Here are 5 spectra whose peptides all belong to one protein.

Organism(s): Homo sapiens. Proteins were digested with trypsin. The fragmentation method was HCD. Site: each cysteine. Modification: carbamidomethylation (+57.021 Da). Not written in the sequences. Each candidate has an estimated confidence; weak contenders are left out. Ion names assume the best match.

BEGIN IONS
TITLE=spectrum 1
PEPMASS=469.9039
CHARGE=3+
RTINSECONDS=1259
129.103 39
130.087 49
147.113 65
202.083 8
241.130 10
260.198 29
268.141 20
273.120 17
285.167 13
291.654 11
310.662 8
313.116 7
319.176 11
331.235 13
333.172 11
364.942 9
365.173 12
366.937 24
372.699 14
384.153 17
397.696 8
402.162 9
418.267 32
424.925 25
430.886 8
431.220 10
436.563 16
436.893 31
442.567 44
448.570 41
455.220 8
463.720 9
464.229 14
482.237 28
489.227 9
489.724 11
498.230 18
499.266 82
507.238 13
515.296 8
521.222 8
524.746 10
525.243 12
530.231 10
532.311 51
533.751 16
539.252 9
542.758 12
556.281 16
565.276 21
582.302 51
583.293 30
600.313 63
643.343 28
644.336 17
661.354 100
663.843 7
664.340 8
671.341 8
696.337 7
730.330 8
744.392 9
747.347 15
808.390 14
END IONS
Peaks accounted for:
661.354,y6
499.266,b4
147.113,y1
600.313,b5
582.302,b5-H2O
532.311,y5
130.087,y1-NH3
448.570,precursor-CH4SO+++
129.103,y1-H2O
418.267,y4
260.198,y2
643.343,y6-H2O
482.237,b4-NH3
268.141,b2-NH3
273.120,int(NSA)
747.347,b6
808.390,y7
464.229,precursor-NH3+++
331.235,y3
285.167,b2
365.173,b6-H2O++
291.654,b5-H2O++
241.130,b4-H2O++
530.231,b9-H2O++
402.162,int(ENSA)
744.392,y7-CH4SO
455.220,y8++
202.083,int(NS)
Proposed sequence: QRVDTM[Oxidation]ENSAIK 99%

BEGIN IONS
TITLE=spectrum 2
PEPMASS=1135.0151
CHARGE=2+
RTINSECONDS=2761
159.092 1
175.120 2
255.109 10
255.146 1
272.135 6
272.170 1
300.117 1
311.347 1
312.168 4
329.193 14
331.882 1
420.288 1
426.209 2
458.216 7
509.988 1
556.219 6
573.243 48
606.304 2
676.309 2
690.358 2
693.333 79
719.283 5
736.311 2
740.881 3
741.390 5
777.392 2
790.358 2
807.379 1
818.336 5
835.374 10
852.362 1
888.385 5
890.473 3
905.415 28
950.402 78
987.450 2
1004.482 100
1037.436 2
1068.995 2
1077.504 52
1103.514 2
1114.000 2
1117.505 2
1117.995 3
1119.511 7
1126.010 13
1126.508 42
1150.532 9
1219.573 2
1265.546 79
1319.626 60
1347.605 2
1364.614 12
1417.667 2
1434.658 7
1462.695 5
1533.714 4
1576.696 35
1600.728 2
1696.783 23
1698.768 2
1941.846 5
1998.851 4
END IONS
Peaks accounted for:
1004.482,y9
1265.546,b10
693.333,y6
950.402,b7
1319.626,y12
1077.504,y18++
573.243,b4
1126.508,precursor-NH3++
1576.696,b13
905.415,y8
1696.783,y15
329.193,y3
1126.010,precursor-H2O++
1364.614,b11
835.374,b6
255.109,b2-NH3
1434.658,y13
458.216,b3
1119.511,y10
556.219,b4-NH3
272.135,b2
888.385,y8-NH3
719.283,b5-NH3
1533.714,y14
312.168,y3-NH3
426.209,y4-NH3
676.309,y6-NH3
736.311,b5
175.120,y1
1037.436,b8
1068.995,y18-NH3++
987.450,y9-NH3
790.358,y7-H2O
606.304,y5
159.092,imm(W)
807.379,a6
272.170,y2
255.146,y2-NH3
Proposed sequence: DRWDYVDSIDVPDSYNGPR 99%

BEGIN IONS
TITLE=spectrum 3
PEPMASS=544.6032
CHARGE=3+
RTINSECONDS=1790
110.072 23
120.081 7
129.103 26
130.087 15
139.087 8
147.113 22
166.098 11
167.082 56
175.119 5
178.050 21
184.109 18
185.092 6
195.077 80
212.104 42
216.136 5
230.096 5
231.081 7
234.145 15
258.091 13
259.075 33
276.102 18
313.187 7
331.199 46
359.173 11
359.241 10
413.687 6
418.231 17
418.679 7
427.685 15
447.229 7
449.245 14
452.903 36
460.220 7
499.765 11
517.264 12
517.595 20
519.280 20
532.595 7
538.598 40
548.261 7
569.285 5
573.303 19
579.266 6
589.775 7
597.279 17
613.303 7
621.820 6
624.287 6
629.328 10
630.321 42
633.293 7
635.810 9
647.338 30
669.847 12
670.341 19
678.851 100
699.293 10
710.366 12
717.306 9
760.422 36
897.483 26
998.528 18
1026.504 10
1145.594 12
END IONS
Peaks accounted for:
678.851,y12++
167.082,int(SP-H2O)
331.199,y3
630.321,y11++
212.104,b2-CH4SO
538.598,precursor-H2O+++
452.903,y12+++
760.422,y7
259.075,b2-NH3
647.338,y6
129.103,y1-H2O
897.483,y8
110.072,imm(H)
147.113,y1
519.280,y5
573.303,y10++
670.341,y12-NH3++
998.528,y9
276.102,b2
597.279,int(PNFTH)
418.231,y4
130.087,y1-NH3
427.685,b7-H2O++
234.145,y2
449.245,y8++
258.091,b2-H2O
710.366,int(PNFTHI)
1145.594,y10
669.847,y12-H2O++
359.173,int(PNF)
499.765,y9++
629.328,y6-H2O
717.306,b6-H2O
548.261,b9-H2O++
460.220,int(PNFT)
313.187,y3-H2O
120.081,imm(F)
185.092,int(SP)
216.136,y2-H2O
Proposed sequence: QM[Oxidation]PNFTHIQTSPSK 99%

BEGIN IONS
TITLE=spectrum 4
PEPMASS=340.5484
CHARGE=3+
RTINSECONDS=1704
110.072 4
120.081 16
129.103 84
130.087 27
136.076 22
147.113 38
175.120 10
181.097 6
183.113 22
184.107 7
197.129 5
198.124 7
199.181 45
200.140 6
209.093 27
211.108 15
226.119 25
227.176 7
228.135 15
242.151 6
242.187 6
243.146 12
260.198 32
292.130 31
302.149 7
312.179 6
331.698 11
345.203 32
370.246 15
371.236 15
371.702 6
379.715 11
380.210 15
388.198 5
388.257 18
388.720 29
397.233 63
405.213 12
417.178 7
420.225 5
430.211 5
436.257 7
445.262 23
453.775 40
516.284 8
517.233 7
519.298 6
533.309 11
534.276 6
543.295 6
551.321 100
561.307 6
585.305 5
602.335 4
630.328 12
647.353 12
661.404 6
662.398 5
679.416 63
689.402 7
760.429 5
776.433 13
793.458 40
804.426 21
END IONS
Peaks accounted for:
551.321,y4
129.103,y1-H2O
679.416,y5
397.233,y6++
199.181,a2
453.775,y7++
793.458,y6
147.113,y1
260.198,y2
292.130,int(YQ)
388.720,y6-NH3++
130.087,y1-NH3
445.262,y7-NH3++
136.076,imm(Y)
388.257,y3
370.246,y3-H2O
228.135,int(LN)
776.433,y6-NH3
405.213,int(YQL)
243.146,int(NK)
331.698,y5-NH3++
533.309,y4-H2O
227.176,b2
242.187,y2-H2O
519.298,int(LNKY)
242.151,int(QL)
200.140,int(LN-CO)
420.225,int(KYQ)
Proposed sequence: ILNKYQLK 99%

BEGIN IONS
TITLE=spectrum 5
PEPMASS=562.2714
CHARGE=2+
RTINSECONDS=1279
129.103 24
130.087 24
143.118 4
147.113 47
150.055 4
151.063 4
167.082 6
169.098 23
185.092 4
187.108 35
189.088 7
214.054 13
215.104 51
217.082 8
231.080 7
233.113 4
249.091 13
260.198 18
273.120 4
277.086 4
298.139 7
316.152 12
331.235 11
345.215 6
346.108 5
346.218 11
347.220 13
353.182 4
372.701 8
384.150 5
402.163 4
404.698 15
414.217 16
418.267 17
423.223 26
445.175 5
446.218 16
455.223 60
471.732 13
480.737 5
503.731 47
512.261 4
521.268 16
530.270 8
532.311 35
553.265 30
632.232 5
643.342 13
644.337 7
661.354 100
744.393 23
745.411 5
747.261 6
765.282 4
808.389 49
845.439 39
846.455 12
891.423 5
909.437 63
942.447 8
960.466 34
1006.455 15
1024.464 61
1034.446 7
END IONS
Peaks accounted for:
661.354,y6
909.437,y8
1024.464,y9
455.223,y8++
215.104,b2
808.389,y7
503.731,y9-H2O++
147.113,y1
845.439,y8-CH4SO
532.311,y5
187.108,a2
960.466,y9-CH4SO
553.265,precursor-H2O++
423.223,y8-CH4SO++
130.087,y1-NH3
129.103,y1-H2O
744.393,y7-CH4SO
260.198,y2
418.267,y4
446.218,y8-H2O++
1006.455,y9-H2O
404.698,y7++
643.342,y6-H2O
249.091,int(TM[Oxidation])
316.152,b3
331.235,y3
530.270,precursor-CH4SO++
217.082,int(DT)
372.701,y7-CH4SO++
298.139,b3-H2O
189.088,int(DT-CO)
231.080,int(TM[Oxidation]-H2O)
445.175,b4-H2O
891.423,y8-H2O
273.120,int(NSA)
402.163,int(ENSA)
277.086,int(M[Oxidation]E)
Proposed sequence: VDTM[Oxidation]ENSAIK 99%

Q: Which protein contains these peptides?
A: Serine/threonine-protein phosphatase with EF-hands 1 (PPEF1, O14829).

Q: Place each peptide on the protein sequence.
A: DRWDYVDSIDVPDSYNGPR (93-111), QMPNFTHIQTSPSK (152-165), ILNKYQLK (390-397), QRVDTMENSAIK (464-475), VDTMENSAIK (466-475).

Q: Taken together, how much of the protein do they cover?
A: covered=53; length=653 residues; coverage=8%